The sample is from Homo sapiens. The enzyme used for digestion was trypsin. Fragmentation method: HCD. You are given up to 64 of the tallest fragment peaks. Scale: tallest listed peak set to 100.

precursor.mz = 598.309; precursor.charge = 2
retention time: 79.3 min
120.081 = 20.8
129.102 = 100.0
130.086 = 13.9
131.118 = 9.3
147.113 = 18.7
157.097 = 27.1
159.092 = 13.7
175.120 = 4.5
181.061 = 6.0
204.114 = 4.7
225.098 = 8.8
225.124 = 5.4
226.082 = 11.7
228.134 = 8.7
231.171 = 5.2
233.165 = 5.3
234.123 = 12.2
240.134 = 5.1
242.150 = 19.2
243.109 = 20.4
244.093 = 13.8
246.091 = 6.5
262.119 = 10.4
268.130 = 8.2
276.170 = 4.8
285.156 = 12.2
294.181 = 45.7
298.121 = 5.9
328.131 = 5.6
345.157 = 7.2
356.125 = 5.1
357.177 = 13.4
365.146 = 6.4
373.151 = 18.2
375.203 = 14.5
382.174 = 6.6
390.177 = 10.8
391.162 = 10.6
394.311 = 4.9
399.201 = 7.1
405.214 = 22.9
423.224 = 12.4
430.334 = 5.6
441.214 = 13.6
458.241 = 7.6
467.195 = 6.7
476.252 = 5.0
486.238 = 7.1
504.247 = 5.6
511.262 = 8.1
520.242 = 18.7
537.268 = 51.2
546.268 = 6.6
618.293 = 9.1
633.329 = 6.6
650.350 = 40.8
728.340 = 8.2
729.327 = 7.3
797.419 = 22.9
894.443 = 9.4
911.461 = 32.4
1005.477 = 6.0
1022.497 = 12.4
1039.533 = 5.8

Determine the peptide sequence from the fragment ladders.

Precursor m/z 598.309 at 2+ works out to 1194.603 Da neutral mass.

y series, read from the C-terminus, starting from water plus a proton (19.018):
y1 147.113: +128.095 = K
y2 294.181: +147.068 = F
y3 423.224: +129.043 = E
y4 537.268: +114.044 = N
y5 650.350: +113.082 = L/I
y6 797.419: +147.069 = F
y7 911.461: +114.042 = N
Gap between the last y ion and the whole peptide (MH+): 284.15 = a gap, perhaps Q + R

b-ion ladder, read starting at the N-terminus, from a single proton (1.007):
b 157.097: +156.090 = a gap, perhaps R, or G + V
b 285.156: +128.059 = Q
b 399.201: +114.045 = N
b 546.268: +147.067 = F

The steps fix [156.090 Da]QNFLNEFK, where a mass stands for residues that they leave open. L = Leu or Ile.

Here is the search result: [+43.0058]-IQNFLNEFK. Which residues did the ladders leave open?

156.090 = [+43.0058]-I (calculated 156.090)
The peptide's calculated mass is 1194.603 Da.

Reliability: very high
Peak identities:
129.102 → a_1
537.268 → y_4
294.181 → y_2
650.350 → y_5
911.461 → y_7
157.097 → b_1
797.419 → y_6
405.214 → y_3-H2O
120.081 → imm. F
243.109 → int(QN)
147.113 → y_1
520.242 → y_4-NH3
373.151 → int(NEF-H2O)
375.203 → int(NFL)
130.086 → y_1-NH3
244.093 → int(NE)
357.177 → int(LNE)
423.224 → y_3
1022.497 → y_8-NH3
234.123 → int(NF-CO)
285.156 → b_2
226.082 → int(NE-H2O)
390.177 → int(QNF)
391.162 → int(NEF)
262.119 → int(NF)
894.443 → y_7-NH3
228.134 → int(LN)
268.130 → b_2-NH3
511.262 → y_8-H2O 2+
399.201 → b_3
633.329 → y_5-NH3
546.268 → b_4
382.174 → b_3-NH3
504.247 → int(FLNE)
276.170 → y_2-H2O